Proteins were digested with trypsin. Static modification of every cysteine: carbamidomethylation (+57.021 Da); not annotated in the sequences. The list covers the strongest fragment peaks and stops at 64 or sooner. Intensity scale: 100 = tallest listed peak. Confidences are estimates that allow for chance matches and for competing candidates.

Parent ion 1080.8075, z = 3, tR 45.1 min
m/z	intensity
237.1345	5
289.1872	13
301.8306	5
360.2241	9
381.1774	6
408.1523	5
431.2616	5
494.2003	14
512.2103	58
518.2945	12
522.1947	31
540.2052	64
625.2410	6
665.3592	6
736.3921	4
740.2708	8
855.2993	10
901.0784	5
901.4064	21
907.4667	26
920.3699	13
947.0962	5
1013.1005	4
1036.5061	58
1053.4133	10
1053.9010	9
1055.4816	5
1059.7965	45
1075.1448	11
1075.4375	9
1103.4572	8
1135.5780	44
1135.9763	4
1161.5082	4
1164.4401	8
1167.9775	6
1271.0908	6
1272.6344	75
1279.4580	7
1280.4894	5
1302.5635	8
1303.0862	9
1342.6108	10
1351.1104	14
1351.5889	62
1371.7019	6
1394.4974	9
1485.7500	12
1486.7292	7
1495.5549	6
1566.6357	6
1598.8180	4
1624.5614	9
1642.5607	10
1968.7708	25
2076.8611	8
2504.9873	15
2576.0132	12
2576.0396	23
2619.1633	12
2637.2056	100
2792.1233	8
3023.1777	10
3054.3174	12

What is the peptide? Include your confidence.
ADESHPPADEDDDTM[Oxidation]INVHVEGNAFSAAAAK [firm]

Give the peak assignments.
y26-64 2637.2056, y13 1272.6344, b5 540.2052, y11 1036.5061, a5 512.2103, y12 1135.5780, b5-18 522.1947, y10 907.4667, b18 1968.7708, b24 2576.0396, b23 2504.9873, y26^2 1351.1104, b9 920.3699, y3 289.1872, y29 3054.3174, y6 518.2945, y15 1485.7500, p-17^3 1075.1448, y26-17^2 1342.6108, b19^2 1053.4133, b15 1642.5607, b13 1394.4974, y4 360.2241, b15-18 1624.5614, b11 1164.4401, b26-18 2792.1233, y25^2 1302.5635, b12 1279.4580, y14 1371.7019, int(PPAD) 381.1774, y7 665.3592, b14 1495.5549, int(VH) 237.1345, y5 431.2616, y8 736.3921, y16 1598.8180

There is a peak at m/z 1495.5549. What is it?
The identity of the m/z 1495.5549 peak is b14: the first 14 residues (ADESHPPADEDDDT), charge 1+.

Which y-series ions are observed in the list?
y3, y4, y5, y6, y7, y8, y10, y11, y12, y13, y14, y15, y16, y25, y26 and y29.